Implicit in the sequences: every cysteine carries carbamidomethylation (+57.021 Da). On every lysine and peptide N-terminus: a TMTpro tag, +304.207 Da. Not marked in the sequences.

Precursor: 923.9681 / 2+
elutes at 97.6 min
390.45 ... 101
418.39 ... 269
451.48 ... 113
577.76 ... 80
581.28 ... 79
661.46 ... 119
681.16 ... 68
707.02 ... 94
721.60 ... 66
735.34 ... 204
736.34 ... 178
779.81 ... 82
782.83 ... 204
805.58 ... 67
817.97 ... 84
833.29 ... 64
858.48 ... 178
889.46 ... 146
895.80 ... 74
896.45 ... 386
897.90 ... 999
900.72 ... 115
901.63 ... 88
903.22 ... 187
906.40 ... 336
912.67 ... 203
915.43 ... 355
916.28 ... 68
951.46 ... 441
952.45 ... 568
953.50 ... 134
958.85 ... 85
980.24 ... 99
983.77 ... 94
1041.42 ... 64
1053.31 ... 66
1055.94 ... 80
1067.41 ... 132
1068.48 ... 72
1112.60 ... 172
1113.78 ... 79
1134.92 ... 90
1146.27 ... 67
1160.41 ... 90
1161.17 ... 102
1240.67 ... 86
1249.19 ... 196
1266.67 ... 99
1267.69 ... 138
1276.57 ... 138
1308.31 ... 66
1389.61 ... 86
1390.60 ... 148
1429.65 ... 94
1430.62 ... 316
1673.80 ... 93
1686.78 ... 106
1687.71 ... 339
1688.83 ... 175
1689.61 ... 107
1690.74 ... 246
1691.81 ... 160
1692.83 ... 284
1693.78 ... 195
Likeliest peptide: LYSIDSEYNPWR
How sure: firm
PTMs: only the fixed ones | Molecular formula: C79[13C]7H124N18[15N]2O25 | Calculated monoisotopic mass: 1845.9222 Da | Precursor error: -0.3 ppm | Matched intensity: 19% | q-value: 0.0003 | Observed mass: 1845.922 Da
Peak assignments:
390.45 → a1
418.39 → b1
581.28 → b2
735.34 → y5
896.45 → b5
951.46 → y7
1112.60 → b7
1113.78 → b7+i
1266.67 → y10
1389.61 → b9
1429.65 → y11

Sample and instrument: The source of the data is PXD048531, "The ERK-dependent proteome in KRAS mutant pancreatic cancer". Organism of origin: Homo sapiens. Recorded for this sample: material: cultured cells; health: pancreatic ductal adenocarcinoma (KRAS mutant); extract: total peptides (global proteome); multiplexed conditions: SCH772984 1 uM vs vehicle (DMSO), 1 h and 24 h; fraction: 8. Enzymatic digestion was performed using trypsin. Acquired on Orbitrap Fusion Lumos with CID. Fragment tolerance: 0.5 m/z.